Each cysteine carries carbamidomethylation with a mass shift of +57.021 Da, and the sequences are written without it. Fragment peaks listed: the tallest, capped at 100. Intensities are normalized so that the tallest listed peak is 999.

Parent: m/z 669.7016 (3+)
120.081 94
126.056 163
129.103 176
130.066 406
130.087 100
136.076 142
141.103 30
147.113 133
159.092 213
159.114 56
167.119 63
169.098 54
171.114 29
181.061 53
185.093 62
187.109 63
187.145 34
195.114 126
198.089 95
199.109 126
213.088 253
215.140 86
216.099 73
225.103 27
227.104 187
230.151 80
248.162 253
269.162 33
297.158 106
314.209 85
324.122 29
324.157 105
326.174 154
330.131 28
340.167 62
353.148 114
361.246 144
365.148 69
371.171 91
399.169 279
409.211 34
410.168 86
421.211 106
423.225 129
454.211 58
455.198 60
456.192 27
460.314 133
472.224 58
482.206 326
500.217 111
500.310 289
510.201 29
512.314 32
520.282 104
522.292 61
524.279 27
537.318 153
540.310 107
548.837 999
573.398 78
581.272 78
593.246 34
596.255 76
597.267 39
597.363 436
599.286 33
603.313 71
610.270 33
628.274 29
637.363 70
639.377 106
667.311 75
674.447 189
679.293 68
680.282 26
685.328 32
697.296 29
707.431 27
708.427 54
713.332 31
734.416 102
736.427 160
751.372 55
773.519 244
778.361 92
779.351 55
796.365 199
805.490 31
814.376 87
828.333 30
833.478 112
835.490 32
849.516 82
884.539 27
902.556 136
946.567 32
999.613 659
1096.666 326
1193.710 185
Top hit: VSQPDWTPPPEVTLVLTK
Probability: 99%
Also possible: none
Modified residues: none; Formula: C93H147N21O28; Monoisotopic mass: 2006.0724 Da; Matched intensity: 67%; Protein match: Protein disulfide-isomerase A4 (PDIA4, P13667); Protein's organism: Homo sapiens; Measured neutral mass: 2006.083 Da
Fragment matches:
147.113 → y1
248.162 → y2
361.246 → y3
460.314 → y4
573.398 → y5
674.447 → y6
773.519 → y7
902.556 → y8
999.613 → y9
500.310 → y9(2+)
1096.666 → y10
548.837 → y10(2+)
1193.710 → y11
597.363 → y11(2+)
187.109 → b2
713.332 → b6
814.376 → b7
129.103 → y1-H2O
130.087 → y1-NH3
230.151 → y2-H2O
639.377 → y12-NH3(2+)
169.098 → b2-H2O
297.158 → b3-H2O
796.365 → b7-H2O
159.114 → a2
167.119 → int PP-CO
171.114 → int TP-CO
185.093 → int PD-CO
187.145 → int TL-CO
195.114 → int PP
198.089 → int SQ-H2O
199.109 → int TP
213.088 → int PD
215.140 → int TL
216.099 → int SQ
227.104 → int PE
314.209 → int VTL
324.157 → int PPE
326.174 → int PEV
399.169 → int PDW
421.211 → int PPPE
423.225 → int PPEV
500.217 → int PDWT
520.282 → int PPPEV
597.267 → int PDWTP
637.363 → int PPEVTL
159.092 → immonium W

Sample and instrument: Sampled organism(s): Homo sapiens. MS/MS fragmentation: HCD.